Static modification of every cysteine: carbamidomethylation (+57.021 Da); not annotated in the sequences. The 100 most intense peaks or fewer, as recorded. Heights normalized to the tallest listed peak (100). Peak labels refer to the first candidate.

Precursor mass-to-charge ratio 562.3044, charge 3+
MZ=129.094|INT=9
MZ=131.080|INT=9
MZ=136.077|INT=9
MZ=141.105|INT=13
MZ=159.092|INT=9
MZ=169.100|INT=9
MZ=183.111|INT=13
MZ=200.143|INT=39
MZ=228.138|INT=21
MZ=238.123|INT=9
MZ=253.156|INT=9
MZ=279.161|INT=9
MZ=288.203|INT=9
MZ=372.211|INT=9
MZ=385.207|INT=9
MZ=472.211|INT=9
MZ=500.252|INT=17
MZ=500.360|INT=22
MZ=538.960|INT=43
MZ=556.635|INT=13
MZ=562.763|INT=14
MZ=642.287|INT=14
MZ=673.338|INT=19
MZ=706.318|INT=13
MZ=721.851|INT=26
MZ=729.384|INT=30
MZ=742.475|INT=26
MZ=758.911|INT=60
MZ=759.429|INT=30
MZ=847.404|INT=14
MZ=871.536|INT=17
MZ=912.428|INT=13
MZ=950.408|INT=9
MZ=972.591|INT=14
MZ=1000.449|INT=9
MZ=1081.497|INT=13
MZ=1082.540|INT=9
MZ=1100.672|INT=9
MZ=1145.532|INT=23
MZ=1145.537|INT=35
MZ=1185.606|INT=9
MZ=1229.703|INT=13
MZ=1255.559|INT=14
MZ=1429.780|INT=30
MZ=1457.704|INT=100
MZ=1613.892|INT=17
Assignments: 141.105 is a2, 169.100 is b2, 228.138 is a3, 238.123 is b3-H2O, 288.203 is y2, 500.360 is y4, 556.635 is parent-NH3 3+, 742.475 is y6, 758.911 is y13 2+, 871.536 is y7, 972.591 is y8, 1100.672 is y9, 1229.703 is y10, 1429.780 is y12, 1613.892 is y14
Top hit: APSAEEKTELEIVLR
Confidence in the match: 90%
Mods: none | Calculated mass: 1683.9043 Da | Error: -7.7 ppm | Matched intensity: 33% | Cleavages seen: 10 of 14 | Organism: Fasciola hepatica | Neutral mass: 1683.891 Da

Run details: The sample derives from Fasciola hepatica. The study characterises the protein cargo of extracellular vesicles released in vitro by adult Fasciola hepatica and isolated by a gravity flow dialysis method, comparing it with vesicles from differential centrifugation, and tests their immunomodulatory effects on murine dendritic cells. The deposited data are a shotgun proteomics identification of the gravity-flow vesicles. Conditions of this sample: material: extracellular vesicles from excretory-secretory products; time: adult stage, 5 h culture; extract: gravity flow dialysis isolation. Protein cleavage by trypsin.